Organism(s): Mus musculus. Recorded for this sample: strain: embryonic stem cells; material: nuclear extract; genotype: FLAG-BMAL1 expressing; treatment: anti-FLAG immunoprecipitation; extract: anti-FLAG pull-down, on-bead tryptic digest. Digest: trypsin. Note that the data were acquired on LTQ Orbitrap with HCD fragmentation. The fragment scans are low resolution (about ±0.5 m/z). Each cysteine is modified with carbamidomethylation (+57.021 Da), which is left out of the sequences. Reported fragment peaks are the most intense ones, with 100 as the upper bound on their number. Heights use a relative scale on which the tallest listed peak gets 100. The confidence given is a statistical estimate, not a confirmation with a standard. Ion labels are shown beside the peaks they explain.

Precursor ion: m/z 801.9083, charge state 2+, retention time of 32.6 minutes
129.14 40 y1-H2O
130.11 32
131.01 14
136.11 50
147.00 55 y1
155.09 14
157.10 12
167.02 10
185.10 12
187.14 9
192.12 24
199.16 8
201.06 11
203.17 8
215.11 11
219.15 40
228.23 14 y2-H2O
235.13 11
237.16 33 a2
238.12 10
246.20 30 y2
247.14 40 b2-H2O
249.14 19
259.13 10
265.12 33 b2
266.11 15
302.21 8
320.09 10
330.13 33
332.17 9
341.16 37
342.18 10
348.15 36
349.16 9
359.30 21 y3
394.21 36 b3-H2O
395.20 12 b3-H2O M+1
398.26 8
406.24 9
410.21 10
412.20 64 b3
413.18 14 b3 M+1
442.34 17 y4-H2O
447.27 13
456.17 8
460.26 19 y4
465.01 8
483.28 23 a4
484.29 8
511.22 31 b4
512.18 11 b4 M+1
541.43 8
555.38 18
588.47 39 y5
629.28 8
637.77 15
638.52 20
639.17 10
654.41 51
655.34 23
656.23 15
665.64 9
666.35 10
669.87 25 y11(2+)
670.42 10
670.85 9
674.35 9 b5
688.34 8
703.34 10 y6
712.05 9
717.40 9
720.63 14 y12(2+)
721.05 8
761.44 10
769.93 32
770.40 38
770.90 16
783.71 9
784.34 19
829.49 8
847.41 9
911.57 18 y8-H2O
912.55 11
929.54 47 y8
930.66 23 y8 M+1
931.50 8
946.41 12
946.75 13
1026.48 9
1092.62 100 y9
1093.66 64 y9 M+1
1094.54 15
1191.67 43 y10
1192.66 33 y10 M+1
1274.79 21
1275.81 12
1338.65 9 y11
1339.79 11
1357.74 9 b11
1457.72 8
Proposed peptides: {"YTM(ox)VYEPDKTLVK": "99%"}
Elemental formula: C73H115N15O23S; Theoretical neutral mass: 1601.8011 Da; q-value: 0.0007; Taxon: Mus musculus; Observed mass: 1601.802 Da; Order taken from the database: E6-P7